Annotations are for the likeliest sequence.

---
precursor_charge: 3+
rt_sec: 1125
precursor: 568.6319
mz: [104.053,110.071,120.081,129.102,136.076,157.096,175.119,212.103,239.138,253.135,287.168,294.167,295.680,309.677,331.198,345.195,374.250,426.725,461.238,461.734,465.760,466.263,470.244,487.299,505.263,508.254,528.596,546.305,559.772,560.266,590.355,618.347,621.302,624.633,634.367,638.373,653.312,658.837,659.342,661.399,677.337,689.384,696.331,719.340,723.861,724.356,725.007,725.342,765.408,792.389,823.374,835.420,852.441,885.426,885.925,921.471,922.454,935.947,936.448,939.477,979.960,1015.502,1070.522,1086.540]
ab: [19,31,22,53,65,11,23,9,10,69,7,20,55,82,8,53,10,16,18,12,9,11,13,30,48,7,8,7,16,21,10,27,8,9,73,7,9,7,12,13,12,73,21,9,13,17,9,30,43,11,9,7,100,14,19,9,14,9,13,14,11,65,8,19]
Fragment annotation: y4 (487.30), y5 +F (634.37), y6 +M (765.41), y8 +YS (1015.50), y8²⁺ (508.25), y9 +A (1086.54), b2 +RH (294.17), b4 +PN (505.26), b4²⁺ (253.14), b5 +I (618.35), b5²⁺ (309.68), b6 +A (689.38), b6²⁺ (345.20), b7 +Y (852.44), b7²⁺ (426.73), b8 +S (939.48), b8²⁺ (470.24), b9 +M (1070.52), y1-H2O (129.10), b7-NH3 (835.42), b8-H2O (921.47), b8-NH3 (922.45), b8-H2O²⁺ (461.24), b8-NH3²⁺ (461.73), a5 (590.36), int PN (212.10), imm(M) (104.05), imm(H) (110.07), imm(F) (120.08), imm(Y) (136.08)
ID: RHPNIAYSMFSRPK, 99%
Modifications: none
Error: +0.8 ppm
Cleavages seen: 8 of 13
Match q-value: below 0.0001
Source protein: Uncharacterized protein (Amuc_1969, B2UNR6)
Stretches of unproven order: R1-H2, P3-N4, S11-K14

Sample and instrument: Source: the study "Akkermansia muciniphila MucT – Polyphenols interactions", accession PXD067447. Organism(s): Akkermansia muciniphila ATCC BAA-835. Cleavage enzyme: trypsin. Mass spectrometer Orbitrap Exploris 480, fragmentation HCD.